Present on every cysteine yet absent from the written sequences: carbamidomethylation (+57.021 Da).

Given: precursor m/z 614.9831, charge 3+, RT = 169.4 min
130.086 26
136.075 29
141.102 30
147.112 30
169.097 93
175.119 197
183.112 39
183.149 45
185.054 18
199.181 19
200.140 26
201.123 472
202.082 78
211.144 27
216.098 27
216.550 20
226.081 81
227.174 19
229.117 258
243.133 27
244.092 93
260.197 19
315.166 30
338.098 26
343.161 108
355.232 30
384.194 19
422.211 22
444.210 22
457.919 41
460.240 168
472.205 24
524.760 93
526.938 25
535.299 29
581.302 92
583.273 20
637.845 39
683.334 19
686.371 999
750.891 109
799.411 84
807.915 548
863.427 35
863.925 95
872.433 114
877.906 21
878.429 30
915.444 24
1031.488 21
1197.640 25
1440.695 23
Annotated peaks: 175.119 = y1 +R | 460.240 = y8++ | 524.760 = y9++ +E | 581.302 = y10++ +L | 637.845 = y11++ +I | 686.371 = y12++ +P | 750.891 = y13++ +E | 807.915 = y14++ +N | 872.433 = y15++ +E | 229.117 = b2 +VE | 343.161 = b3 +N | 472.205 = b4 +E | 1031.488 = y9-NH3 | 799.411 = y14-NH3++ | 863.427 = y15-H2O++ | 863.925 = y15-NH3++ | 201.123 = a2 | 315.166 = a3 | 444.210 = a4 | 183.149 = internal-PI-CO | 199.181 = internal-IL-CO | 211.144 = internal-PI | 216.098 = internal-GSA | 226.081 = internal-EN-H2O | 227.174 = internal-IL | 243.133 = internal-LE | 244.092 = internal-EN
Peptide matches:
- VENEPILEFRPGSAER (0.99)
Calculated mass: 1841.9272 Da
Backbone bonds with an ion: 9 of 15
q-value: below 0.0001
Protein match: Multifunctional fusion protein (TRIADDRAFT_26837, B3S075)
Protein positions: 2-17
Neutral mass: 1841.927 Da
Residues the ladder does not order: F9-E15

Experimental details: The sample was taken from Trichoplax sp. H2. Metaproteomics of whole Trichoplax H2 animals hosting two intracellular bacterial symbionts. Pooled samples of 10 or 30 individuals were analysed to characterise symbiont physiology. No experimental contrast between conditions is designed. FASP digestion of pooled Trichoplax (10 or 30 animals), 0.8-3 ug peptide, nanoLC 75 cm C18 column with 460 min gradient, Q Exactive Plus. Sample details: material: whole animals. The proteins underwent trypsin digestion. For these spectra the fragmentation method was HCD.